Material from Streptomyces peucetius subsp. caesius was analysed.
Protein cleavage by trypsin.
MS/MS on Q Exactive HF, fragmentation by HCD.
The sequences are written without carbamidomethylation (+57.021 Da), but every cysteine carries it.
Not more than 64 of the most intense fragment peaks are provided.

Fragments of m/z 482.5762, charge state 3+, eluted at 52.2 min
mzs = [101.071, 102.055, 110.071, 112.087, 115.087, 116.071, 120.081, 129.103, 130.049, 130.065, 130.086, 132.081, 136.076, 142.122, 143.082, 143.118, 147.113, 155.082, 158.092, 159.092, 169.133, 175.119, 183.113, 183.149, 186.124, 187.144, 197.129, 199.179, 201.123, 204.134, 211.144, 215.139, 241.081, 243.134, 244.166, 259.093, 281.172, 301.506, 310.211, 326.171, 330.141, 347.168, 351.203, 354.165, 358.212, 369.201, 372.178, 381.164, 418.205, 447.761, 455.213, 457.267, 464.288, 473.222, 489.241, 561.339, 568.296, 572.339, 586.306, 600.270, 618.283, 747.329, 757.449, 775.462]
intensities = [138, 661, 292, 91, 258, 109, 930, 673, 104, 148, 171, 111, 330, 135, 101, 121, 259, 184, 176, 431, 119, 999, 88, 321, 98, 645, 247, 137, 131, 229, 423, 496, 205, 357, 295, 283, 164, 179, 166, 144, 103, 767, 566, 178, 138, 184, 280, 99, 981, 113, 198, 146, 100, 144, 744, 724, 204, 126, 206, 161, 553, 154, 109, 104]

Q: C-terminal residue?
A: The residue is arginine (R).

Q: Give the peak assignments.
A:
m/z 175.12: y1
m/z 347.17: y3
m/z 418.21: y4
m/z 489.24: y5
m/z 618.28: y6
m/z 747.33: y7
m/z 215.14: b2
m/z 457.27: b4
m/z 586.31: b5
m/z 158.09: y1-NH3
m/z 330.14: y3-NH3
m/z 600.27: y6-H2O
m/z 197.13: b2-H2O
m/z 310.21: b3-H2O
m/z 568.30: b5-H2O
m/z 187.14: a2
m/z 354.17: internal IEE-H2O
m/z 372.18: internal IEE
m/z 473.22: internal TIEE
m/z 102.06: imm(E)
m/z 112.09: imm(R-NH3)

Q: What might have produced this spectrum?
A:
1. ITIEELEEAAGDR	very strong

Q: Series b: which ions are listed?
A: b2, b4 and b5.

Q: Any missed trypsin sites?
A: No.

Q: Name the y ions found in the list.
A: y1, y3, y4, y5, y6 and y7.

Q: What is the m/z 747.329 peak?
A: Assignment for m/z 747.329: y7, i.e. the last 7 residues (EEAAGDR), charge 1+.